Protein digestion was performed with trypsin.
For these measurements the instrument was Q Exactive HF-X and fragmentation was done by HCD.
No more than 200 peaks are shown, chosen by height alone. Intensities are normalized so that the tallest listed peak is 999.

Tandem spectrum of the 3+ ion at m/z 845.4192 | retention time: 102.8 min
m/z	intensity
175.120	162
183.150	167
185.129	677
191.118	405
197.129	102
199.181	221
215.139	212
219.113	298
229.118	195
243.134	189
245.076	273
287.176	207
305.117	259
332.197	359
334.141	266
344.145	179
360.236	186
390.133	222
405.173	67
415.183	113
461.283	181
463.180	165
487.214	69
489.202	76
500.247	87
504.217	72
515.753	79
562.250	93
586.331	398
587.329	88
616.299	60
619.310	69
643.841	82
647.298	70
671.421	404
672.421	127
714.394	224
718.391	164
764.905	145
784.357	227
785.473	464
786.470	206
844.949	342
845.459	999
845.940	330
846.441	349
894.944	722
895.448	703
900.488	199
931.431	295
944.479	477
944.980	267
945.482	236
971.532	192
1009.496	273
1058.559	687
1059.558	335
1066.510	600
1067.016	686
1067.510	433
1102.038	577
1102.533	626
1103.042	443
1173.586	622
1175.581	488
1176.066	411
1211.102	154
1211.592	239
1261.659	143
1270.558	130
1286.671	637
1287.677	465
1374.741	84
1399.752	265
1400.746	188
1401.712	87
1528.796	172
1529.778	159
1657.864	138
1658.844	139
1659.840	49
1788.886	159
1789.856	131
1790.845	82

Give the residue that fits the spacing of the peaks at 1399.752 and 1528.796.
With a residue mass of 129.043, glutamate (E) matches the gap of 129.044.

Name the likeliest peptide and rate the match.
LAFADEVMEEILDSADNPLTGRK, probability 0.99

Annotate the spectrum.
894.94 -> y16 2+; 895.45 -> y16 2+ iso1; 1058.56 -> y10; 1067.02 -> y19 2+ iso1; 185.13 -> b2; 1286.67 -> y12; 1102.53 -> y20 2+ iso1; 1173.59 -> y11; 1066.51 -> y19 2+; 1102.04 -> y20 2+; 1175.58 -> y21 2+; 944.48 -> y17 2+; 1287.68 -> y12 iso1; 785.47 -> y7; 1103.04 -> y20 2+ iso2; 1067.51 -> y19 2+ iso2; 191.12 -> internal AF-CO; 671.42 -> y6; 332.20 -> b3; 1059.56 -> y10 iso1; 219.11 -> internal AF; 245.08 -> internal DE; 944.98 -> y17 2+ iso1; 334.14 -> internal FAD; 1399.75 -> y13; 945.48 -> y17 2+ iso2; 390.13 -> internal MEE; 215.14 -> internal LT; 786.47 -> y7 iso1; 900.49 -> y8; 229.12 -> internal EV; 971.53 -> y9; 243.13 -> internal EI; 1400.75 -> y13 iso1; 360.24 -> y3; 461.28 -> y4; 344.15 -> internal DEV; 1528.80 -> y14; 463.18 -> internal FADE; 1788.89 -> y16; 1211.10 -> y22 2+; 764.91 -> y14 2+; 1657.86 -> y15; 672.42 -> y6 iso1; 415.18 -> internal ADEV; 197.13 -> internal LT-H2O; 500.25 -> b5-H2O; 643.84 -> y12 2+; 489.20 -> internal EVME; 647.30 -> b6; 619.31 -> a6

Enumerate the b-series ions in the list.
b2, b3 and b6.

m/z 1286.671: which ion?
mz=1286.671; ion=y12; description=the last 12 residues (LDSADNPLTGRK), charge 1+

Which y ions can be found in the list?
y3, y4, y6, y7, y8, y9, y10, y11, y12, y13, y14, y15, y16, y17, y19, y20, y21 and y22.

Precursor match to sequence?
The calculated m/z is 845.4196, so the error is -0.5 ppm.